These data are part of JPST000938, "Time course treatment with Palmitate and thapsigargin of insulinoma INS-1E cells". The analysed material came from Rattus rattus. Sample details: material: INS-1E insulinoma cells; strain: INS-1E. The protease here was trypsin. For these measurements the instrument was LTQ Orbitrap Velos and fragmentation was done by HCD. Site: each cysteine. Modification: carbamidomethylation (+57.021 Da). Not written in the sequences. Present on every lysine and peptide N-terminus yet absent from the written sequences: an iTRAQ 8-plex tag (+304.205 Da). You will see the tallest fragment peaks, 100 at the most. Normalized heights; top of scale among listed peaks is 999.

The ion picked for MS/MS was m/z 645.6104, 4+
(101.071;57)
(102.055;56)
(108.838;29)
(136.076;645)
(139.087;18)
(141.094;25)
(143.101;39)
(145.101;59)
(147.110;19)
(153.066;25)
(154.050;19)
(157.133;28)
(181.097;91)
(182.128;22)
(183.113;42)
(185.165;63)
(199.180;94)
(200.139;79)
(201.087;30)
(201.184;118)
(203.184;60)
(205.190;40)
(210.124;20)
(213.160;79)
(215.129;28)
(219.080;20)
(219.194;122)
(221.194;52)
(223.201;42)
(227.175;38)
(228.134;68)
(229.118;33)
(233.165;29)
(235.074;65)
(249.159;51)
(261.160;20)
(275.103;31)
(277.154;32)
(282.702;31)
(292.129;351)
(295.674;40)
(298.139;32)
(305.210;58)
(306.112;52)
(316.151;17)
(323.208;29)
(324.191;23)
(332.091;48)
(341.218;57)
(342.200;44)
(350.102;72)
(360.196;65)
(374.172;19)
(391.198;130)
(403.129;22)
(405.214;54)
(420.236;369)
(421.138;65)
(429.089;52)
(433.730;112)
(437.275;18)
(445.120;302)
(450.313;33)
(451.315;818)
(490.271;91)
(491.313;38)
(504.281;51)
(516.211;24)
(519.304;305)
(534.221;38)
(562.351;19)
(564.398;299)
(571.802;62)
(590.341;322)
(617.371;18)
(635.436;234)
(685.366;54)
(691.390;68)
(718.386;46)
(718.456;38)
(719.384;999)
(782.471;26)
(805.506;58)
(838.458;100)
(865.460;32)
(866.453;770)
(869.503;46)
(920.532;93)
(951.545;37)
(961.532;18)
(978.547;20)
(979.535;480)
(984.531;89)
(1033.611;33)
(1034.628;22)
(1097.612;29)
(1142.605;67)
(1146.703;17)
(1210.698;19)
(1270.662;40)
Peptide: DVAEFLYQVLIDSM[+15.9949]ALK (prob. 99%)
PTMs: oxidation on M14
Chemical formula: C104[13C]14H191N25[15N]2O34S
Calculated mass: 2578.4178 Da
Precursor error: -2.0 ppm
Backbone bonds with an ion: 16 of 16
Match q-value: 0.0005
Precursor neutral mass: 2578.412 Da
Assigned peaks: y1 451.315; y2 564.398; y2^2 282.702; y3 635.436; y4 782.471; y5 869.503; y6 984.531; y7 1097.612; y8 1210.698; b1 420.236; b2 519.304; b3 590.341; b4 719.384; b5 866.453; b6 979.535; b7 1142.605; b8 1270.662; y5-CH4SO 805.506; y6-CH4SO 920.532; y7-CH4SO 1033.611; y8-CH4SO 1146.703; b6-H2O 961.532; a2 491.313; a3 562.351; a4 691.390; a5 838.458; a6 951.545; int. VL-CO 185.165; int. LI-CO 199.180; int. QV-CO 200.139; int. AE 201.087; int. VL 213.160; int. M[+15.9949]A 219.080; int. LI 227.175; int. QV 228.134; int. ID 229.118; int. FL-CO 233.165; int. SM[+15.9949] 235.074; int. LY-CO 249.159; int. FL 261.160; int. LY 277.154; int. YQ 292.129; int. IDS-H2O 298.139; int. SM[+15.9949]A 306.112; int. IDS 316.151; int. DSM[+15.9949]-H2O 332.091; int. QVL 341.218; int. LID 342.200; int. DSM[+15.9949] 350.102; int. YQV 391.198; int. LYQ 405.214; int. DSM[+15.9949]A 421.138; int. LYQV 504.281; imm Q 101.071; imm E 102.055; imm Y 136.076; cleaved tag 305.210; y7-CH4SO iso1 1034.628